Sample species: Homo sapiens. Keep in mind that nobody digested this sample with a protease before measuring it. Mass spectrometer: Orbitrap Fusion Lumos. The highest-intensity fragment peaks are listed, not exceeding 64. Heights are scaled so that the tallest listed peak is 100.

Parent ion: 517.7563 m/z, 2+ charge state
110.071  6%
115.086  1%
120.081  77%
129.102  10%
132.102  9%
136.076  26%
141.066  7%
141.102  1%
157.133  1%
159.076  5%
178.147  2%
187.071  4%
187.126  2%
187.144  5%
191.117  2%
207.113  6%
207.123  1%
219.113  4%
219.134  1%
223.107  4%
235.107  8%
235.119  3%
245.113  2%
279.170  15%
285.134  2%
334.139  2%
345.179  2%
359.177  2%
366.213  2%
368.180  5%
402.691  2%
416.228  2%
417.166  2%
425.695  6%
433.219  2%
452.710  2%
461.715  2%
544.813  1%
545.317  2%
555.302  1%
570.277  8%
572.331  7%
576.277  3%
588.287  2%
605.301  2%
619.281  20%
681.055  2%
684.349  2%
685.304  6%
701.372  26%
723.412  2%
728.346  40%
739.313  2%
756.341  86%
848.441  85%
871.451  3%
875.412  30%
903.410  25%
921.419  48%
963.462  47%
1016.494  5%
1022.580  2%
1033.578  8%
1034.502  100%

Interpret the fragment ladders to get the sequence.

Precursor at m/z 517.7563 and 2+, hence neutral mass 1033.498 Da.

y series, reading in from the C-terminus, initial value water plus a proton (19.018):
y1 132.102: +113.084 = L/I
y2 279.170: +147.068 = F
y3 416.228: +137.058 = H
y4 572.331: +156.103 = R
y5 701.372: +129.041 = E
y6 848.441: +147.069 = F
y7 963.462: +115.021 = D
Intact peptide (MH+) less the final y ion: 71.04 = A

b series read N-terminus first; origin at a proton (1.007):
b? 187.071: +186.064 = possibly W, or A + D, or E + G
b? 334.139: +147.068 = F
b? 619.281: +285.142 = possibly E + R, or V + W
b? 756.341: +137.060 = H
b? 903.410: +147.069 = F
From the final b ion to the full peptide (MH+, water subtracted): 113.08 = L/I

ADFERHFL matches; calculated mass 1033.498 Da. These steps cannot tell L from I.

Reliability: 0.99
Fragment ions: y1 132.102, y2 279.170, y3 416.228, y4 572.331, y5 701.372, y6 848.441, y7 963.462, b2 187.071, b3 334.139, b5 619.281, b6 756.341, b7 903.410, y4-NH3 555.302, y5-NH3 684.349, b6-NH3 739.313, a2 159.076, a6 728.346, a7 875.412, precursor 1034.502, int. HF 285.134, int. FER 433.219, int. FERH 570.277, Imm-H 110.071, Imm-F 120.081